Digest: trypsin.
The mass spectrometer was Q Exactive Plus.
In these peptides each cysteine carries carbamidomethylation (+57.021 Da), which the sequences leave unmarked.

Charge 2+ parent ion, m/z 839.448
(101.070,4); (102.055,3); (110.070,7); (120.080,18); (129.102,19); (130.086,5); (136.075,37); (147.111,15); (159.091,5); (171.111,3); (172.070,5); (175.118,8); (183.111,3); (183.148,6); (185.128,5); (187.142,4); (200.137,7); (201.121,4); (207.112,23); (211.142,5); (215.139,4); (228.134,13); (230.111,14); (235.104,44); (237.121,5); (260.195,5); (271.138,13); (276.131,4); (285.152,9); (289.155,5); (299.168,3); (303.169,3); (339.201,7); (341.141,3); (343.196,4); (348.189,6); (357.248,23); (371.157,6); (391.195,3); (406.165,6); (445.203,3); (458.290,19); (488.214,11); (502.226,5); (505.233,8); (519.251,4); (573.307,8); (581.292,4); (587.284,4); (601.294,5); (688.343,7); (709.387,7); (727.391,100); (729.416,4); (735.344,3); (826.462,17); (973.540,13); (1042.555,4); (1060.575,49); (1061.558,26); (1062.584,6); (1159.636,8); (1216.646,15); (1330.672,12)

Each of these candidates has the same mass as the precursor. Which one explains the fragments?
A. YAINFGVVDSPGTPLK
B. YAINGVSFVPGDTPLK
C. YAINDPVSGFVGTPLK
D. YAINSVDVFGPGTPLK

Answer: B

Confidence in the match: 0.99
Peak assignments:
m/z 727.391: y7
m/z 1060.575: y10
m/z 235.104: b2
m/z 136.075: Y immonium
m/z 207.112: a2
m/z 357.248: y3
m/z 458.290: y4
m/z 129.102: y1-H2O
m/z 120.080: F immonium
m/z 826.462: y8
m/z 1216.646: y12
m/z 147.111: y1
m/z 271.138: internal-NGV
m/z 228.134: internal-IN
m/z 973.540: y9
m/z 1330.672: y13
m/z 285.152: internal-ING
m/z 1159.636: y11
m/z 200.137: internal-IN-CO
m/z 709.387: y7-H2O
m/z 348.189: b3
m/z 183.148: internal-PL-CO
m/z 502.226: b5-NH3
m/z 172.070: internal-NG
m/z 130.086: y1-NH3
m/z 260.195: y2
m/z 601.294: b6-NH3
m/z 211.142: internal-PL
m/z 185.128: internal-AI
m/z 581.292: internal-PGDTPL
m/z 519.251: b5
m/z 1042.555: y10-H2O
m/z 445.203: b4-NH3
m/z 299.168: internal-AIN
m/z 391.195: internal-GVSF